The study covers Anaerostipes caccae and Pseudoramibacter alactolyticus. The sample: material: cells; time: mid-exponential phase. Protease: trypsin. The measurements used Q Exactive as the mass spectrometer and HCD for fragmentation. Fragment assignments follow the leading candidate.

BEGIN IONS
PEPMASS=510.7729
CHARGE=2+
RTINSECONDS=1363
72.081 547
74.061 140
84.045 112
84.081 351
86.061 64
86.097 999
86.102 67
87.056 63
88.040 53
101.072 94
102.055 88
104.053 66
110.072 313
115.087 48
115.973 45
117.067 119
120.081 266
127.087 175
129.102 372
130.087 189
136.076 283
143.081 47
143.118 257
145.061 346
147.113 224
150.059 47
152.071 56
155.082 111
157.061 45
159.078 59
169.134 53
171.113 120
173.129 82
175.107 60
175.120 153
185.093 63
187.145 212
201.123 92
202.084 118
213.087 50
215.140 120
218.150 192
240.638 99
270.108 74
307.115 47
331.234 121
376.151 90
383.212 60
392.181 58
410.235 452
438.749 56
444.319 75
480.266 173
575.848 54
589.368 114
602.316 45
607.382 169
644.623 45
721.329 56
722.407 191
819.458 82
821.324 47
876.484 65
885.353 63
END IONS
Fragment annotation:
  147.113 y1 +K
  218.150 y2 +A
  331.234 y3 +I
  444.319 y4 +L
  607.382 y5 +Y
  722.407 y6 +D
  819.458 y7 +P
  410.235 y7^2
  876.484 y8 +G
  438.749 y8^2
  145.061 b2 +SG
  202.084 b3 +G
  129.102 y1-18
  130.087 y1-17
  201.123 y2-17
  117.067 a2
  127.087 internal GP-28
  155.082 internal GP
  185.093 internal PD-28
  213.087 internal PD
  270.108 internal GPD
  376.151 internal PDY
  392.181 internal DYL
  602.316 internal PDYLI
  84.081 immonium K-17
  86.097 immonium L/I
  88.040 immonium D
  136.076 immonium Y
Putative peptide: SGGPDYLIAK
Confidence: confident, 99%
Other candidates: none
Formula: C46H73N11O15
Intensity explained: 57%
Cleavages seen: 8 of 9
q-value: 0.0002
Protein's organism: Anaerostipes caccae